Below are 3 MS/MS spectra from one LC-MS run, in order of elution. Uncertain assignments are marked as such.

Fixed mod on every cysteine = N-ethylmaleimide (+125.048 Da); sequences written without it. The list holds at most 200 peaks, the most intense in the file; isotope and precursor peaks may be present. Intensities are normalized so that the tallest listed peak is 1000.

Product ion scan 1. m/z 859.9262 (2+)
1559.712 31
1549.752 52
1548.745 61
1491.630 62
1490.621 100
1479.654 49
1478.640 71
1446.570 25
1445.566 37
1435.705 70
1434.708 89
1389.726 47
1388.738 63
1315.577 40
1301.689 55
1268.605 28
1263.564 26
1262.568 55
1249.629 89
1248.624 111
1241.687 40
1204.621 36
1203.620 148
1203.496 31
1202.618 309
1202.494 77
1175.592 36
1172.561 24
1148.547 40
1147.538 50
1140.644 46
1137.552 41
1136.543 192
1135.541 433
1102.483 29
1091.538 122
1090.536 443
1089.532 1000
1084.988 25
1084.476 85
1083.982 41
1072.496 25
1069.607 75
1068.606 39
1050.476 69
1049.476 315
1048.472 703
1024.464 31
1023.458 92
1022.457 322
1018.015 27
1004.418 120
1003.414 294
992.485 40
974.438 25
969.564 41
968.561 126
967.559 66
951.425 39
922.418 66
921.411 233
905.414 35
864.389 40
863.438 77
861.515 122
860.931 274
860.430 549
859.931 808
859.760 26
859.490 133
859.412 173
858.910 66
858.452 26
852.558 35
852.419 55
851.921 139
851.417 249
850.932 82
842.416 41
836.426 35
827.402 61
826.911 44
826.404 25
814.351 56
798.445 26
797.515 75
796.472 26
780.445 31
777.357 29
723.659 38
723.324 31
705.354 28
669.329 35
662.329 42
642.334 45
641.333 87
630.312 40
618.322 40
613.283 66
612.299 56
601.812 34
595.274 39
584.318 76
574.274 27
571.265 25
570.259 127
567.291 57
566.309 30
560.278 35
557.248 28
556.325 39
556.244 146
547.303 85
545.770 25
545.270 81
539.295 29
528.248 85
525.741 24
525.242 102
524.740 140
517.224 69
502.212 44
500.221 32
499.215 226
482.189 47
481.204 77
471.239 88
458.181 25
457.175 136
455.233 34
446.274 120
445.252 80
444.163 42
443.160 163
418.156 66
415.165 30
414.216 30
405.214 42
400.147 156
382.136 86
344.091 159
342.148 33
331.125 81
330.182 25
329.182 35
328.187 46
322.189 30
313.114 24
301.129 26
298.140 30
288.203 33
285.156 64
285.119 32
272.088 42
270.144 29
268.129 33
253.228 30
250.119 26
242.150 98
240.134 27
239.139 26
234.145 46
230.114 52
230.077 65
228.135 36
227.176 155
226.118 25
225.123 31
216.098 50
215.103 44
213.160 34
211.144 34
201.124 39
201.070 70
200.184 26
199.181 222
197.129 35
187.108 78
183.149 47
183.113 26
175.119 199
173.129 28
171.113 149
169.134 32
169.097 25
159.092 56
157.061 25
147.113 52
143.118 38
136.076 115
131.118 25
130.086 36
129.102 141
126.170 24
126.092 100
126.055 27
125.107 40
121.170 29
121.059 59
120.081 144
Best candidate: (ac)-KNWILTGSDDMQIR
ID confidence: likely, 75%
Competing matches: K(ac)NWILTGSDDMQIR, long shot, 15%
The site of the modification is ambiguous.
Fragment matches for the first candidate: 143.118 a1, 159.092 Imm-W, 171.113 b1, 175.119 y1, 268.129 b2-NH3, 285.156 b2, 288.203 y2, 414.216 internal-NWI, 471.239 b3, 547.303 y4, 556.325 a4, 566.309 b4-H2O, 567.291 b4-NH3, 584.318 b4, 662.329 y5, 777.357 y6, 780.445 b6-H2O, 798.445 b6, 850.932 precursor-H2O 2+, 851.417 precursor-NH3 2+, 851.921 precursor-NH3 2+ isotope, 852.419 precursor-NH3 2+ 2nd isotope, 859.931 precursor 2+, 860.430 precursor 2+ isotope, 860.931 precursor 2+ 2nd isotope, 864.389 y7, 921.411 y8, 922.418 y8 isotope, 1022.457 y9, 1023.458 y9 isotope, 1024.464 y9 2nd isotope, 1135.541 y10, 1136.543 y10 isotope, 1137.552 y10 2nd isotope, 1172.561 b10, 1248.624 y11, 1249.629 y11 isotope, 1434.708 y12, 1435.705 y12 isotope, 1548.745 y13, 1549.752 y13 isotope

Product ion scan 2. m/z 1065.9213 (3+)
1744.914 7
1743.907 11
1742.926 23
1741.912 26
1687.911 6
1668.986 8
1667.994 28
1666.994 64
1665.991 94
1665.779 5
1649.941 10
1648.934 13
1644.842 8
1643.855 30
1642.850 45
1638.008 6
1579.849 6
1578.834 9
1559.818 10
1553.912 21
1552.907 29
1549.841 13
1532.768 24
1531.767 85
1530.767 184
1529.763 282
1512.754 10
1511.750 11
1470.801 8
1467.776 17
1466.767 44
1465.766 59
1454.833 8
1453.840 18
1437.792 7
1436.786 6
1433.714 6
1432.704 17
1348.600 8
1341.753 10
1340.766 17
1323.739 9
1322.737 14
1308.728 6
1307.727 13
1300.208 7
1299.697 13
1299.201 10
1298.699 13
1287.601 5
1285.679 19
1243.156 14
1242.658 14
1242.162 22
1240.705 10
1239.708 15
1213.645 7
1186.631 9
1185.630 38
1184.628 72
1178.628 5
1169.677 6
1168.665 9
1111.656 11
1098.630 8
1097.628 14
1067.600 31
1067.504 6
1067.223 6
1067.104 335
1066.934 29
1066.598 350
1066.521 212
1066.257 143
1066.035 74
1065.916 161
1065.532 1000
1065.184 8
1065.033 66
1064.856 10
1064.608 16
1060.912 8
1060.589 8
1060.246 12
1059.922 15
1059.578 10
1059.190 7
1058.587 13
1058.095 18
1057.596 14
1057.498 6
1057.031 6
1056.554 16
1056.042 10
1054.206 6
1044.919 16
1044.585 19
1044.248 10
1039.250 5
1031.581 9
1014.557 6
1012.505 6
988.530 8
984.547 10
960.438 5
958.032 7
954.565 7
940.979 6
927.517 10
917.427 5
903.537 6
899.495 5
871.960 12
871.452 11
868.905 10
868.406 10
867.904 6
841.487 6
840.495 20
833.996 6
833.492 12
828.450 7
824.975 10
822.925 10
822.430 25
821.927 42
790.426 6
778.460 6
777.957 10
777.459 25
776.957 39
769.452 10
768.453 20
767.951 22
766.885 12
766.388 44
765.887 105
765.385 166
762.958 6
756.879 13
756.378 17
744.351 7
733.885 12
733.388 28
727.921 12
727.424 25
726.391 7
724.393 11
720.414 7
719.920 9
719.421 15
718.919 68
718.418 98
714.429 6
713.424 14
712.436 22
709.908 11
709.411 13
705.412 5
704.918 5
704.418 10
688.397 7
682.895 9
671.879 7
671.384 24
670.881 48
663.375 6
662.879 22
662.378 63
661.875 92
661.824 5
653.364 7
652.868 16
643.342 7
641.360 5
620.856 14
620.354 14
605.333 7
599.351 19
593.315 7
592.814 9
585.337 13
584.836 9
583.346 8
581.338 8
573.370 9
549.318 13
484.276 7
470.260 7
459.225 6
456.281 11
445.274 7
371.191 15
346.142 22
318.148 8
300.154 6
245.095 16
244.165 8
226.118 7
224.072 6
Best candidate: KQQTLLGASGIAATIVLPM(ox)TPTSASQSGPKPK as its M+1 isotope
ID confidence: near certain, 99%
Fragment matches: 244.165 y2, 245.095 internal-PM(ox), 300.154 internal-TPT, 346.142 internal-PM(ox)T, 456.281 internal-QTLL, 459.225 internal-LPM(ox)T, 549.318 b11 2+, 581.338 b5-H2O, 584.836 b12 2+, 585.337 b12 2+ isotope, 592.814 y12 2+, 593.315 y12 2+ isotope, 599.351 b5, 620.354 b13 2+, 620.856 b13 2+ isotope, 643.342 y13 2+, 661.875 b14-H2O 2+, 662.378 b14-H2O 2+ isotope, 662.879 b14-H2O 2+ 2nd isotope, 663.375 b14-H2O 2+ 3rd isotope, 670.881 b14 2+, 671.384 b14 2+ isotope, 712.436 b6, 718.418 b15-H2O 2+, 718.919 b15-H2O 2+ isotope, 719.421 b15-H2O 2+ 2nd isotope, 719.920 b15-H2O 2+ 3rd isotope, 724.393 y7-NH3, 727.424 b15 2+, 727.921 b15 2+ isotope, 733.388 y15-CH4SO 2+, 733.885 y15-CH4SO 2+ isotope, 756.378 y15-H2O 2+, 756.879 y15-H2O 2+ isotope, 765.385 y15 2+, 765.887 y15 2+ isotope, 766.388 y15 2+ 2nd isotope, 766.885 y15 2+ 3rd isotope, 767.951 b16-H2O 2+, 768.453 b16-H2O 2+ isotope, 776.957 b16 2+, 777.459 b16 2+ isotope, 777.957 b16 2+ 2nd isotope, 778.460 b16 2+ 3rd isotope, 821.927 y16 2+, 822.430 y16 2+ isotope, 822.925 y16 2+ 2nd isotope, 824.975 b17-NH3 2+, 828.450 y8, 833.492 b17 2+, 833.996 b17 2+ isotope, 840.495 b8, 871.452 y17 2+, 871.960 y17 2+ isotope, 899.495 y9, 927.517 b9, 984.547 b10, 1044.248 precursor-CH4SO 3+, 1044.585 precursor-CH4SO 3+ isotope, 1044.919 precursor-CH4SO 3+ 2nd isotope, 1097.628 b11, 1098.630 b11 isotope, 1168.665 b12, 1169.677 b12 isotope, 1184.628 y12, 1185.630 y12 isotope, 1186.631 y12 2nd isotope, 1213.645 y25 2+, 1239.708 b13, 1240.705 b13 isotope, 1242.162 y26 2+, 1242.658 y26 2+ isotope, 1243.156 y26 2+ 2nd isotope, 1285.679 y13, 1298.699 y27 2+, 1299.201 y27 2+ isotope, 1299.697 y27 2+ 2nd isotope, 1300.208 y27 2+ 3rd isotope, 1322.737 b14-H2O, 1323.739 b14-H2O isotope, 1340.766 b14, 1432.704 y14, 1433.714 y14 isotope, 1453.840 b15, 1454.833 b15 isotope, 1465.766 y15-CH4SO, 1466.767 y15-CH4SO isotope, 1467.776 y15-CH4SO 2nd isotope, 1511.750 y15-H2O, 1512.754 y15-H2O isotope, 1529.763 y15, 1530.767 y15 isotope, 1531.767 y15 2nd isotope, 1532.768 y15 3rd isotope, 1552.907 b16, 1553.912 b16 isotope, 1642.850 y16, 1643.855 y16 isotope, 1665.991 b17, 1666.994 b17 isotope, 1667.994 b17 2nd isotope, 1668.986 b17 3rd isotope, 1741.912 y17, 1742.926 y17 isotope

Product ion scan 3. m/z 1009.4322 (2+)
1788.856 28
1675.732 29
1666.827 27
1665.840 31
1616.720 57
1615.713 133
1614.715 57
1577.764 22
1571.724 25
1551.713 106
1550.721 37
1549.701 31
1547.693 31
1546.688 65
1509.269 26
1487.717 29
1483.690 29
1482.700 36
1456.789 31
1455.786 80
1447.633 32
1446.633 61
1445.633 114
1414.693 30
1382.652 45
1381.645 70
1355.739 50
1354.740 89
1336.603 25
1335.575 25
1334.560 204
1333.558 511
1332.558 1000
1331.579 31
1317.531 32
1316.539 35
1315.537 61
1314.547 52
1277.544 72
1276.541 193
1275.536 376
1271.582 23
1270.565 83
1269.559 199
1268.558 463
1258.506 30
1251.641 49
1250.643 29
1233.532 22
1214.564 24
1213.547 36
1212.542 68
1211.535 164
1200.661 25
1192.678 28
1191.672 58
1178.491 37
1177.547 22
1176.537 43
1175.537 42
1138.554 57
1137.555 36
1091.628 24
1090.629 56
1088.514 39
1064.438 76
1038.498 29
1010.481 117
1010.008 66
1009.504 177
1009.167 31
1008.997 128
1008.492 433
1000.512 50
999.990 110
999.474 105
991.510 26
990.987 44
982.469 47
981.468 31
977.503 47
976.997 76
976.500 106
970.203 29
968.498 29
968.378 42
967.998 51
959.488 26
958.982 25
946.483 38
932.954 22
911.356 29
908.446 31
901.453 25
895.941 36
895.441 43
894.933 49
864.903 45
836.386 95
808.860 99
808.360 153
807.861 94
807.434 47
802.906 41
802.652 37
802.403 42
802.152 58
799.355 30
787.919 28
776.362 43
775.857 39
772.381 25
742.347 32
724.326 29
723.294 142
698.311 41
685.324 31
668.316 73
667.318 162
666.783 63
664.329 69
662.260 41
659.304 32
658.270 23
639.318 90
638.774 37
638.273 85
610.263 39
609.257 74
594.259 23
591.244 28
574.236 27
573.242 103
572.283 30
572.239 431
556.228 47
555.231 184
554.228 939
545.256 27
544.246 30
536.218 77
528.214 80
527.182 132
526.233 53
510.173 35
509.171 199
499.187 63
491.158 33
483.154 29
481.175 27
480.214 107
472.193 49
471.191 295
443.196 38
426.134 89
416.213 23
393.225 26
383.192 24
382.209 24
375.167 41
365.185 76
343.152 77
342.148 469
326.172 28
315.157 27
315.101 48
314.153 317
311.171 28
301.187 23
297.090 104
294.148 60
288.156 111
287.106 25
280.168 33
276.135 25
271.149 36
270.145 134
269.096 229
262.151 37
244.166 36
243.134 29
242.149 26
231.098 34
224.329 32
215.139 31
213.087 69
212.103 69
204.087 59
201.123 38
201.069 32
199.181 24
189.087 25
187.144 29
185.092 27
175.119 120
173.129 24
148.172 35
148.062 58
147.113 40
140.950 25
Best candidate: CIETLGPNCLNEDAM(ox)K as its M+1 isotope
ID confidence: very likely, 90%
Fragment matches: 147.113 y1, 187.144 internal-TL-CO, 201.069 a1, 212.103 internal-PN, 213.087 internal-ET-H2O, 215.139 internal-TL, 231.098 internal-ET, 243.134 internal-IE, 294.148 y2, 301.187 y3-CH4SO, 314.153 a2, 315.157 a2 isotope, 342.148 b2, 343.152 b2 isotope, 365.185 y3, 382.209 internal-LGPN, 416.213 y4-CH4SO, 443.196 a3, 471.191 b3, 472.193 b3 isotope, 480.214 y4, 544.246 a4, 545.256 y5-CH4SO, 554.228 b4-H2O, 555.231 b4-H2O isotope, 572.239 b4, 573.242 b4 isotope, 591.244 y5-H2O, 609.257 y5, 610.263 y5 isotope, 638.273 y10 2+, 638.774 y10 2+ isotope, 658.270 y11-NH3 2+, 659.304 y6-CH4SO, 666.783 y11 2+, 667.318 b5-H2O, 668.316 b5-H2O isotope, 685.324 b5, 723.294 y6, 724.326 b6-H2O, 742.347 b6, 772.381 y7-CH4SO, 836.386 y7, 1064.438 y8, 1178.491 y9, 1211.535 y10-CH4SO, 1212.542 y10-CH4SO isotope, 1213.547 y10-CH4SO 2nd isotope, 1258.506 y10-NH3, 1268.558 y11-CH4SO, 1269.559 y11-CH4SO isotope, 1270.565 y11-CH4SO 2nd isotope, 1275.536 y10, 1276.541 y10 isotope, 1277.544 y10 2nd isotope, 1314.547 y11-H2O, 1315.537 y11-NH3, 1316.539 y11-NH3 isotope, 1317.531 y11-NH3 2nd isotope, 1332.558 y11, 1333.558 y11 isotope, 1334.560 y11 2nd isotope, 1335.575 y11 3rd isotope, 1381.645 y12-CH4SO, 1382.652 y12-CH4SO isotope, 1445.633 y12, 1446.633 y12 isotope, 1447.633 y12 2nd isotope, 1482.700 y13-CH4SO, 1546.688 y13, 1547.693 y13 isotope, 1675.732 y14

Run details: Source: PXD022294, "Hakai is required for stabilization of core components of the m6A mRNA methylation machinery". Sample from Drosophila melanogaster. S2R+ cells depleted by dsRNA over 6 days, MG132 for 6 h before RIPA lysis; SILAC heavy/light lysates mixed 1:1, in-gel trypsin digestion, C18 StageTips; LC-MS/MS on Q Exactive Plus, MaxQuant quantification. enzyme=trypsin. Instrument and fragmentation method: Q Exactive Plus, HCD.